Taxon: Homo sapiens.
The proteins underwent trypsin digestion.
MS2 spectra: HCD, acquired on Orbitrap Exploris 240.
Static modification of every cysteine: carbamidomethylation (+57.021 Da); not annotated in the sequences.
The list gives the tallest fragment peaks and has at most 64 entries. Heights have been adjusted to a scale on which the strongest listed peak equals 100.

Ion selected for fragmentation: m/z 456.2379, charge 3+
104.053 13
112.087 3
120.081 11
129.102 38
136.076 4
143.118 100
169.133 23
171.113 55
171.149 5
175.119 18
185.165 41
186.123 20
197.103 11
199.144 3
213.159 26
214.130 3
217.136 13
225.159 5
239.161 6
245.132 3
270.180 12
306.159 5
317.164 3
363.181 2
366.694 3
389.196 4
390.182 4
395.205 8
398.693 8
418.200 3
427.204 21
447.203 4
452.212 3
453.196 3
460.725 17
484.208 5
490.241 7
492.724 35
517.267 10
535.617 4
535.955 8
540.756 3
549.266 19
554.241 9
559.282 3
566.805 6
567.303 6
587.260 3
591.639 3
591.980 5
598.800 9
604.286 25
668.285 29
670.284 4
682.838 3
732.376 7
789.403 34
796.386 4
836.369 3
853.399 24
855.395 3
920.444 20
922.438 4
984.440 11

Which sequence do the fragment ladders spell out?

With m/z 456.2379 and charge 3+, the precursor has a neutral mass of 1365.692 Da.

Beginning at water plus a proton (19.018), read the y ions from the C-terminus:
y1 175.119: +156.101 = R
y2 306.159: +131.040 = M
y3 453.196: +147.037 = M(+15.99)
y4 554.241: +101.045 = T
y5 668.285: +114.044 = N
y6 796.386: +128.101 = K
y7 853.399: +57.013 = G
y8 984.440: +131.041 = M
From the final y ion to the full peptide (MH+): 382.26 = an unread stretch

We read the b series from the N-terminus, starting from a proton (1.007):
b2 171.113: +170.106 = perhaps A + V, or G + L/I (order unknown)
b3 270.180: +99.067 = V

Across the two ladders, b 270.180 to the complement of y 984.440: 113.09 = L/I

Result: <gap 170.106>VLMGKNTM[Oxidation]MR, incomplete where a mass is shown. Each L may be isoleucine.

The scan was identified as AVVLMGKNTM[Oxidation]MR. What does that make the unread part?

170.106: AV, 170.106 by calculation
Total: 1365.693 Da calculated, 1365.692 Da from the precursor.

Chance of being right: 95%
Assignments: a2+ (143.118), b2+ (171.113), VL-CO internal (185.165), y8++ (492.724), y7-CH4SO+ (789.403), y5+ (668.285), VL internal (213.159), y5-CH4SO+ (604.286), y7+ (853.399), y7++ (427.204), y8-CH4SO+ (920.444), GK internal (186.123), y9++ (549.266), y1+ (175.119), y8-CH4SO++ (460.725), LM-CO internal (217.136), imm. M (104.053), b3+ (270.180), y8+ (984.440), y9-CH4SO++ (517.267), y4+ (554.241), y10++ (598.800), y6++ (398.693), y7-CH4SO++ (395.205), y6-CH4SO+ (732.376), y4-CH4SO+ (490.241), y10-CH4SO++ M+1 (567.303), y10-CH4SO++ (566.805), VV-CO internal (171.149), y2+ (306.159), y8-NH3++ (484.208), y6+ (796.386), y3-CH4SO+ (389.196), y6-NH3++ (390.182), MGK internal (317.164), y7-NH3+ (836.369), LM internal (245.132), y6-CH4SO++ (366.694), y3+ (453.196), VV internal (199.144), y9-NH3++ (540.756), imm. R-NH3 (112.087), y7-H2O++ (418.200)